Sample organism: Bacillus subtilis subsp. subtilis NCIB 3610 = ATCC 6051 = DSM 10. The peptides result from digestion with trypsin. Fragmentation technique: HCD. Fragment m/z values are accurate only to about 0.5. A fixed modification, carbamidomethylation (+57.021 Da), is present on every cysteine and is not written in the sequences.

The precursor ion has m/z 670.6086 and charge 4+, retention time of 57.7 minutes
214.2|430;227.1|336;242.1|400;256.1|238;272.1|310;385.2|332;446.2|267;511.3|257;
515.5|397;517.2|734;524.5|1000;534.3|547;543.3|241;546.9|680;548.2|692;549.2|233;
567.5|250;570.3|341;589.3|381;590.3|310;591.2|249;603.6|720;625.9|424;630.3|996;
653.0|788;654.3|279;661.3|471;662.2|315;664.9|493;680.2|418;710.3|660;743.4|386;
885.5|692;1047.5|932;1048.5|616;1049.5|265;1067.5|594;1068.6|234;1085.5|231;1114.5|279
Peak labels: y2 +PR 272.1; y3 +L 385.2; y4 +Y 548.2; y5 +L 661.3; y9 1047.5; y20(2+) 1114.5; b6 680.2; b10(2+) 546.9; b12(2+) +IV 653.0; b13(2+) +N 710.3; y9 iso1 1048.5
Interpretation: PPKEDLPDAEIVNLTPGTMLYLPR
How sure: confident, 99%
PTMs: none
Elemental formula: C121H195N29O37S
Calculated mass: 2678.3989 Da
Precursor mass error: +2.4 ppm
Share of listed intensity explained: 34%
Protein match: Uncharacterized protein YxbC (yxbC, P46327)
Organism: Bacillus subtilis
Peptide ends: one end was not made by the enzyme
Order taken from the database: P1-E4, D5-L6, P7-E10, I11-V12, L14-T15, P16-M19, P23-R24